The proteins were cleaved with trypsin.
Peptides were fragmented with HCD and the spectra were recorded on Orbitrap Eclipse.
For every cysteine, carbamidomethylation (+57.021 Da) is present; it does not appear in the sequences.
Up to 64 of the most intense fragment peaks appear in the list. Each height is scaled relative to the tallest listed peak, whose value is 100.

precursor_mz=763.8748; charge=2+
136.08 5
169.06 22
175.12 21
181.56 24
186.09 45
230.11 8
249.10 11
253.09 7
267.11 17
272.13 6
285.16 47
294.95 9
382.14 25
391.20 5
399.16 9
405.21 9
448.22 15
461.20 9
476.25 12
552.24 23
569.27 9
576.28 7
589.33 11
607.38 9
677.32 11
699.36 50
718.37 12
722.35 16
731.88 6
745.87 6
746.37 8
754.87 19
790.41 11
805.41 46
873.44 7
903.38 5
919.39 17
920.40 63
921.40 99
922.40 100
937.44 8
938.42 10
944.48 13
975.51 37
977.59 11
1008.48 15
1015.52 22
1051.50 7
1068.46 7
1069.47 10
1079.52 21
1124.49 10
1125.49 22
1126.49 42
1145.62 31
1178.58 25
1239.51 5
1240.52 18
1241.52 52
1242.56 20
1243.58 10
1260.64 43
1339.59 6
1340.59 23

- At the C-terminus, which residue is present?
  Arginine (R)

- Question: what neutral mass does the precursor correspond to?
  Neutral mass: 1525.735 Da; formula: (m/z − 1.00728) × 2.

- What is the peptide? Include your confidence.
  NK[Acetyl]YAAM[Oxidation]LTSENAR, probability 0.90

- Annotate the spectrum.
  285.16 [b2] | 1178.58 [y11-CH4SO] | 1015.52 [y10-CH4SO] | 1079.52 [y10] | 175.12 [y1] | 754.87 [precursor-H2O 2+] | 448.22 [b3] | 1008.48 [y9] | 944.48 [y9-CH4SO] | 476.25 [int(K[Acetyl]YAA)] | 790.41 [y7] | 677.32 [y6] | 405.21 [int(K[Acetyl]YA)] | 937.44 [y8] | 576.28 [y5] | 873.44 [y8-CH4SO] | 136.08 [immonium Y]

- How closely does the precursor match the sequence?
  Theory gives m/z 763.8670; the error is then +10.2 ppm.

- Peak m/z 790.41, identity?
  The identity of the m/z 790.41 peak is y7: the last 7 residues (LTSENAR), charge 1+.